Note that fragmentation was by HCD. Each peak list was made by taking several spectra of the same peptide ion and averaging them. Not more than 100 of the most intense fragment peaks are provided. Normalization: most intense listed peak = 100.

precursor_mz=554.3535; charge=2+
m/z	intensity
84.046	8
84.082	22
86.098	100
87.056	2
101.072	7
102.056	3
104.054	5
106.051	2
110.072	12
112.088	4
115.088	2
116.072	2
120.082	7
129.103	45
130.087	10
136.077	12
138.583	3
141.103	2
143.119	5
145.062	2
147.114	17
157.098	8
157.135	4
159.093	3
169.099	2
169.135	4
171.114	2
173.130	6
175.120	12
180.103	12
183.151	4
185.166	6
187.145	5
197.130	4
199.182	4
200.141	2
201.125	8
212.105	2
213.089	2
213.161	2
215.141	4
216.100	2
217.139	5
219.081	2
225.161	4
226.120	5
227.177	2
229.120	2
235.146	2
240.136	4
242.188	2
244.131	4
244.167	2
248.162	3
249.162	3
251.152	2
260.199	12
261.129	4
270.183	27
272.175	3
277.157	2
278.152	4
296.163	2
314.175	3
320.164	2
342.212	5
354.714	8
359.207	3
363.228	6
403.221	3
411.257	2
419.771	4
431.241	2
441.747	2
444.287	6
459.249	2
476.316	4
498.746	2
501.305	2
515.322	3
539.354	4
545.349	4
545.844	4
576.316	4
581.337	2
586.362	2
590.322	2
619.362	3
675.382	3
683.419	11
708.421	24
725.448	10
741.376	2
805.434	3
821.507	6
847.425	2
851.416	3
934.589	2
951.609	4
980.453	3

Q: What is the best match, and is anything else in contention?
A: {"GVILPLRSPR": "almost certain"}

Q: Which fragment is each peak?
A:
86.098,imm. L/I
112.088,imm. R-NH3
129.103,a2
157.098,b2
175.120,y1
185.166,int. VI-CO
199.182,int. IL-CO
213.161,int. VI
227.177,int. IL
242.188,a3
270.183,b3
272.175,y2
354.714,y6-NH3 2+
359.207,y3
363.228,y6 2+
411.257,y7-NH3 2+
419.771,y7 2+
476.316,y8 2+
545.349,precursor-H2O 2+
545.844,precursor-NH3 2+
708.421,y6-NH3
725.448,y6
821.507,y7-NH3
934.589,y8-NH3
951.609,y8

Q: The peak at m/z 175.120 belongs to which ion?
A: That's y1 at m/z 175.120, in other words the last residue (R), charge 1+.